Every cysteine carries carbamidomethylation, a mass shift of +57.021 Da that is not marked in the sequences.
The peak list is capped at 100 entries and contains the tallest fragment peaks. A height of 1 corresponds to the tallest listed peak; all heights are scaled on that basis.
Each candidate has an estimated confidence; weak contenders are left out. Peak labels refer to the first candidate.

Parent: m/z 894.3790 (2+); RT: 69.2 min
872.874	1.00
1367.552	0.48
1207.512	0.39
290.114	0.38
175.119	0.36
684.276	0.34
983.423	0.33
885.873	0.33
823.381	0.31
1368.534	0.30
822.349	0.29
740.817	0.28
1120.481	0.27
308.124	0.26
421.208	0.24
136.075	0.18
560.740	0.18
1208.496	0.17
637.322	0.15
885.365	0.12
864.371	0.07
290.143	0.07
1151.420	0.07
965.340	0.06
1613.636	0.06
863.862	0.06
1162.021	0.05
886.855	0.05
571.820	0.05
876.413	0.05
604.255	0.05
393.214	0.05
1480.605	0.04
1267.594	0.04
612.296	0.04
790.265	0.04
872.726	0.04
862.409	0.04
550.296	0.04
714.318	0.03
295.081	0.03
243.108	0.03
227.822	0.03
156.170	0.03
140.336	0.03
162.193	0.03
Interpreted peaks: {"y1 +R": 175.119, "y2 +D": 290.143, "y4 +FL": 550.296, "y5 +S": 637.322, "y7 +GE": 823.381, "y8 +C": 983.423, "y9 +H": 1120.481, "y9 2+": 560.740, "y10 +S": 1207.512, "y10 2+": 604.255, "y11 +C": 1367.552, "y11 2+": 684.276, "y12 +I": 1480.605, "y12 2+": 740.817, "y13 2+ +Y": 822.349, "b2 +[+43.0058]-TY": 308.124, "b3 +I": 421.208, "b9": 1151.420, "b13": 1613.636, "b2-H2O": 290.114, "a3": 393.214, "prec-H2O 2+": 885.365, "prec-NH3 2+": 885.873, "imm. Y": 136.075}
Peptide candidates:
* [+43.0058]-TYICSHCGESFLDR, 99%
Modifications: carbamylation on the N-terminus | Elemental formula: C74H110N22O26S2 | Precursor mass error: +1.8 ppm | Intensity explained: 70% | From protein: Zinc finger protein 629 (ZNF629, Q9UEG4) | Location: 661-674 | Species: Homo sapiens | Neutral mass: 1786.743 Da

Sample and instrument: Origin (species): Homo sapiens. Experimental condition: strain: U2OS; treatment: untreated; time: 0 h; extract: His10-SUMO-2 conjugate purification (denaturing). Enzymatic digestion was performed using trypsin. Fragmentation used: HCD.